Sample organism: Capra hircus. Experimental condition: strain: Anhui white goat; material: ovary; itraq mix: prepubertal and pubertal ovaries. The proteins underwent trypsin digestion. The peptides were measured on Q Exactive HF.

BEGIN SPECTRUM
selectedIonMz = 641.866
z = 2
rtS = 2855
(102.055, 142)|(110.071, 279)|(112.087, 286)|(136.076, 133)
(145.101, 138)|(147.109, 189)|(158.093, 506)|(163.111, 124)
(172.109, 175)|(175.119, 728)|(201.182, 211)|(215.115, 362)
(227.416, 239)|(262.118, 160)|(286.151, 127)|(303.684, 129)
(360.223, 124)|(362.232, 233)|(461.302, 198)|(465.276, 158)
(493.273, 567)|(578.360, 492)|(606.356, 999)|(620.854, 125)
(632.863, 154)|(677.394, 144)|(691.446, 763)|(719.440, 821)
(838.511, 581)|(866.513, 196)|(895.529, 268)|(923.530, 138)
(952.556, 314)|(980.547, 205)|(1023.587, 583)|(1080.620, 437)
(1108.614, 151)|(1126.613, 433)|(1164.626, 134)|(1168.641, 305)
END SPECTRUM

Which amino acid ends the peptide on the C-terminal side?
That is arginine (R).

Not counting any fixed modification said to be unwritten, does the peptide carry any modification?
Yes, the peptide bears an iTRAQ 8-plex tag on the N-terminus and carbamidomethylation on M1.

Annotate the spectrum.
175.12: y1 +R
493.27: b1 +[iTRAQ8plex]-M[Carbamidomethyl]
606.36: b2 +L
719.44: b3 +L
866.51: b4 +F
923.53: b5 +G
980.55: b6 +G
1108.61: b8 +AG
158.09: y1-NH3
215.12: y2-NH3
286.15: y3-NH3
465.28: a1
578.36: a2
691.45: a3
838.51: a4
895.53: a5
952.56: a6
1080.62: a8
632.86: p-H2O++
262.12: internal-FGG
112.09: immonium R-NH3

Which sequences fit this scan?
[iTRAQ8plex]-M[Carbamidomethyl]LLFGGAGR
Estimated confidence: 90%

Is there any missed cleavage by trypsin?
There are none.

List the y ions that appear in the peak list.
y1.

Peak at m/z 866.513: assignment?
m/z 866.513: b4, the first 4 residues (MLLF), charge 1+.

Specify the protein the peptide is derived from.
Olfactomedin like 1 (OLFML1, A0A452FXE3), residues 250 to 258 (other genes whose proteins hold it: 1).